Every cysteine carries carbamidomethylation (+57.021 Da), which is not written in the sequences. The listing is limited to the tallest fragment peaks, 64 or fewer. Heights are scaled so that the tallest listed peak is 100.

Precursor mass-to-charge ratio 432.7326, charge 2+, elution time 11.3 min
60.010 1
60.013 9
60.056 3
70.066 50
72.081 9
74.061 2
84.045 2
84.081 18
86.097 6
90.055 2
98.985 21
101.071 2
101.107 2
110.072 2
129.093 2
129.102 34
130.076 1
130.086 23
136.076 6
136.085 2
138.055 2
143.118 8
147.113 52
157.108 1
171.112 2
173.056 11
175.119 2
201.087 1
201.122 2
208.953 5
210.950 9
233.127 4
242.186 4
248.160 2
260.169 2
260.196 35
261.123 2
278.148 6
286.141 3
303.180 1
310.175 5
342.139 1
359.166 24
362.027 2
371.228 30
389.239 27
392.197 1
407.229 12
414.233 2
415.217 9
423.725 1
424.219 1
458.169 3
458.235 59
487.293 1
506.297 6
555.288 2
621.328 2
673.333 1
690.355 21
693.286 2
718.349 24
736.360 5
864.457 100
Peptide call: RSDVPYK
Reliability: almost certain, 99%
Modified residues: none
Molecular formula: C38H61N11O12
Calculated mass: 863.4501 Da
Mass error: +0.6 ppm
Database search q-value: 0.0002
Observed mass: 863.451 Da
Order taken from the database: R1-S2
Identified fragments:
60.010 1 unknown
60.013 9 unknown
60.056 3 unknown
70.066 50 P immonium
72.081 9 V immonium
74.061 2 unknown
84.045 2 unknown
84.081 18 K-NH3 immonium
86.097 6 unknown
90.055 2 unknown
98.985 21 unknown
101.071 2 unknown
101.107 2 K immonium
110.072 2 unknown
129.093 2 unknown
129.102 34 y1-H2O
130.076 1 unknown
130.086 23 y1-NH3
136.076 6 Y immonium
136.085 2 unknown
138.055 2 unknown
143.118 8 unknown
147.113 52 y1
157.108 1 unknown
171.112 2 unknown
173.056 11 unknown
175.119 2 unknown
201.087 1 unknown
201.122 2 unknown
208.953 5 unknown
210.950 9 unknown
233.127 4 int PY-CO
242.186 4 unknown
248.160 2 unknown
260.169 2 unknown
260.196 35 unknown
261.123 2 int PY
278.148 6 b5++
286.141 3 unknown
303.180 1 unknown
310.175 5 y2
342.139 1 b3-NH3
359.166 24 b3
362.027 2 unknown
371.228 30 unknown
389.239 27 unknown
392.197 1 unknown
407.229 12 y3
414.233 2 unknown
415.217 9 unknown
423.725 1 p-H2O++
424.219 1 p-NH3++
458.169 3 unknown
458.235 59 b4
487.293 1 unknown
506.297 6 y4
555.288 2 b5
621.328 2 y5
673.333 1 unknown
690.355 21 a6
693.286 2 unknown
718.349 24 b6
736.360 5 unknown
864.457 100 p

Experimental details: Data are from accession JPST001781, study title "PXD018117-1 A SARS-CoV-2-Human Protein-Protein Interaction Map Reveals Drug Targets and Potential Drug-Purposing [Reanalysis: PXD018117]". Affinity-purification mass spectrometry was used to map physical interactions between 26 SARS-CoV-2 proteins, used as baits, and human host proteins in cultured human cells, to find druggable host factors. Peptides were generated by digestion with trypsin. The instrument in this experiment was Q Exactive Plus.